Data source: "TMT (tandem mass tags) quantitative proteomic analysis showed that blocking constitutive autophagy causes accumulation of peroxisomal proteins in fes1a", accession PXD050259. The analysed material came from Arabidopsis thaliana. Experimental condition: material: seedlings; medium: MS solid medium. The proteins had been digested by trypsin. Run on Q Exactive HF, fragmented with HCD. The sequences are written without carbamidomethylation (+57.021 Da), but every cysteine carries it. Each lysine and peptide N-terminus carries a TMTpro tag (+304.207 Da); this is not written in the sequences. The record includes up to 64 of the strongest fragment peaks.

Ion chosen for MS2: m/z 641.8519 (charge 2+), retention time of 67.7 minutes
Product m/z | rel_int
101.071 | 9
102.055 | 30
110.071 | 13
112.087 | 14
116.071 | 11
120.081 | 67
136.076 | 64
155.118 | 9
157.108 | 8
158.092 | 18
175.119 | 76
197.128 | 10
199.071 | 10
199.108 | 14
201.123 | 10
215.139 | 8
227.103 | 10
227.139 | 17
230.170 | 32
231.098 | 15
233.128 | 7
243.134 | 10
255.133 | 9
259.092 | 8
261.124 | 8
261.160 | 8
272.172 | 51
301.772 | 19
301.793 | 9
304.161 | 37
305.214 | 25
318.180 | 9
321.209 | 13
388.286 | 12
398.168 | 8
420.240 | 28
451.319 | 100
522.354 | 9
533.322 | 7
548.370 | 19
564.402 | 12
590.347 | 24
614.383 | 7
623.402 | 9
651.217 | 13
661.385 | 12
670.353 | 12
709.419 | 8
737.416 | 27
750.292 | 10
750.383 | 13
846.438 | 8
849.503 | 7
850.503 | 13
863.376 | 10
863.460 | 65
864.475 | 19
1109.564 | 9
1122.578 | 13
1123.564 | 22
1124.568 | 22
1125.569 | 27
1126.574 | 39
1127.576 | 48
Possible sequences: {"DIGFLEER": "very strong, 99%"}
Modified residues: only the fixed ones; Calculated monoisotopic mass: 1281.6890 Da; Error: +0.2 ppm; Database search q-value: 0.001; Precursor neutral mass: 1281.689 Da
Fragment matches:
175.119,y1
304.161,y2
750.383,y6
863.460,y7
420.240,b1
533.322,b2
590.347,b3
737.416,b4
850.503,b5
157.108,y1-H2O
158.092,y1-NH3
846.438,y7-NH3
709.419,a4
318.180,internal IGF
102.055,imm. E
112.087,imm. R-NH3
120.081,imm. F
305.214,whole tag